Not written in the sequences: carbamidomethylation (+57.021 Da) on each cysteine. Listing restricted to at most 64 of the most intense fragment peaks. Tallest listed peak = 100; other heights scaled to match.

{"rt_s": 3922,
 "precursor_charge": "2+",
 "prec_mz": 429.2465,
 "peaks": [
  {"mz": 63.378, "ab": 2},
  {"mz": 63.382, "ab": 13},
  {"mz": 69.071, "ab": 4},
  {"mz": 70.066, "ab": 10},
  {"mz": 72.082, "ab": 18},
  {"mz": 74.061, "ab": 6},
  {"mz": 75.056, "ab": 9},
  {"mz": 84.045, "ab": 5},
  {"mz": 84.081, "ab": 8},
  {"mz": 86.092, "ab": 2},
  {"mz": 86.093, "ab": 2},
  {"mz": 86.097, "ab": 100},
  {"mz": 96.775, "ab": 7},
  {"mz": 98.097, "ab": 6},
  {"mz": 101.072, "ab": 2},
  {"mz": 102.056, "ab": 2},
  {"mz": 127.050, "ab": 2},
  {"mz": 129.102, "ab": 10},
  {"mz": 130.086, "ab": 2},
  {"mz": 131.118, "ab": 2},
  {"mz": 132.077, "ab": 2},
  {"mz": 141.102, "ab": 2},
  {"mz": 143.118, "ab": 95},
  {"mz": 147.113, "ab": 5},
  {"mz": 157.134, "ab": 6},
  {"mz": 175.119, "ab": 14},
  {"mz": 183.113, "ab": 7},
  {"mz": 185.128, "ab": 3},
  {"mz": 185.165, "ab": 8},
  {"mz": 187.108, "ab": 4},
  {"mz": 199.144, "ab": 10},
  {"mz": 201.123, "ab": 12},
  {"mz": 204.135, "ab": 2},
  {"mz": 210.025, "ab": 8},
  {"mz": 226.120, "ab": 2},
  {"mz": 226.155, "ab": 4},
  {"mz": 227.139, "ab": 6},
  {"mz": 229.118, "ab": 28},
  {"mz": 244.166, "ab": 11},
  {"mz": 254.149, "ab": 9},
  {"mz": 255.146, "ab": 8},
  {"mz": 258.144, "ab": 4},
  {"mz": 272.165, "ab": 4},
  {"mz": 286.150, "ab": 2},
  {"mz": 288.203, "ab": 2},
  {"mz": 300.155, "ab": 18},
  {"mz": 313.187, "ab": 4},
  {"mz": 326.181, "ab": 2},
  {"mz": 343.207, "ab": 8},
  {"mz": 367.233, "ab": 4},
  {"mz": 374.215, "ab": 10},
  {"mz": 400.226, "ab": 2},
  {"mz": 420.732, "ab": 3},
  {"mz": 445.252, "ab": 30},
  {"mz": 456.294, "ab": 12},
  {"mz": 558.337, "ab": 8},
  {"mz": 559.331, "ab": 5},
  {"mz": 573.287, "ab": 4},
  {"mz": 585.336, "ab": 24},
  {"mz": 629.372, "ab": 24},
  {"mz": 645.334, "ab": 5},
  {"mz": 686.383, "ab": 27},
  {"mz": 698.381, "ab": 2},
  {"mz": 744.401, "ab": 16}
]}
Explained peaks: 175.119 -> y1+; 374.215 -> y3+; 445.252 -> y4+; 558.337 -> y5+; 629.372 -> y6+; 744.401 -> y7+; 229.118 -> b2+; 300.155 -> b3+; 286.150 -> y2-NH3+; 201.123 -> a2+; 420.732 -> prec-NH3++; 157.134 -> int. AL-CO; 185.128 -> int. AL; 84.045 -> imm(Q-NH3); 86.097 -> imm(L/I); 101.072 -> imm(Q)
Peptide matches:
  IDALAAQR, confident, 99%
PTMs: none
Monoisotopic mass: 856.4767 Da
Precursor mass error: +2.1 ppm
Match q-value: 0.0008
Order taken from the database: A6-Q7

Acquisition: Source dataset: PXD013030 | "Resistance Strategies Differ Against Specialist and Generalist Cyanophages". Sample conditions: organism: Synechococcus; treatment: cyanophage infection. Protease used: trypsin. Peptides were fragmented with HCD and the spectra were recorded on Q Exactive.